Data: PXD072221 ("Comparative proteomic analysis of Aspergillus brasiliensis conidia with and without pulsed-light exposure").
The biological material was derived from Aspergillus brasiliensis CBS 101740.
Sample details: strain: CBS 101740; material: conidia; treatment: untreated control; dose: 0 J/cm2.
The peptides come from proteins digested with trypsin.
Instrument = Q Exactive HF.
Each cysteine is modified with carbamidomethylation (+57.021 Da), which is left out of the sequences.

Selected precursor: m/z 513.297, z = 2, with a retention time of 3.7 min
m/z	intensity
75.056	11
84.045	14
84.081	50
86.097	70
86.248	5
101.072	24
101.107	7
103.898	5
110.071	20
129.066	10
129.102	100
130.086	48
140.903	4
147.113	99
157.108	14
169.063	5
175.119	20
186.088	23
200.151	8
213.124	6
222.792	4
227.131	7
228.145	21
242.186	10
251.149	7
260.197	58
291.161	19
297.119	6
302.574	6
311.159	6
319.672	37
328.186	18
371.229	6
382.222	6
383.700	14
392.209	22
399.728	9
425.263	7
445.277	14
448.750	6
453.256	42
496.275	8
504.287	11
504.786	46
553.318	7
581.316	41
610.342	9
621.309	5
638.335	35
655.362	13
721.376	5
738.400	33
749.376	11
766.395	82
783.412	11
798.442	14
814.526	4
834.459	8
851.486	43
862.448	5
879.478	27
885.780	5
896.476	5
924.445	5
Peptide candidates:
1) RAPGAQGQLK: 99%
PTMs: none
Formula: C43H76N16O13
Bond coverage: 7 of 9
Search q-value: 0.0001
Protein: linoleate 8R-lipoxygenase (ASPBRDRAFT_127895, A0A1L9UH05)
Location: 1032-1041
Neutral mass: 1024.579 Da
What each peak is:
147.113,y1
260.197,y2
445.277,y4
798.442,y8
399.728,y8++
228.145,b2
382.222,b4
453.256,b5
227.131,b5++
581.316,b6
291.161,b6++
638.335,b7
319.672,b7++
766.395,b8
383.700,b8++
879.478,b9
129.102,y1-H2O
130.086,y1-NH3
242.186,y2-H2O
371.229,y3-NH3
621.309,b7-NH3
311.159,b7-NH3++
862.448,b9-NH3
200.151,a2
425.263,a5
553.318,a6
610.342,a7
738.400,a8
851.486,a9
504.287,p-H2O++
504.786,p-NH3++
129.066,internal-GA
186.088,internal-QG
84.045,imm. Q-NH3
84.081,imm. K-NH3
86.097,imm. L/I
101.072,imm. Q
101.107,imm. K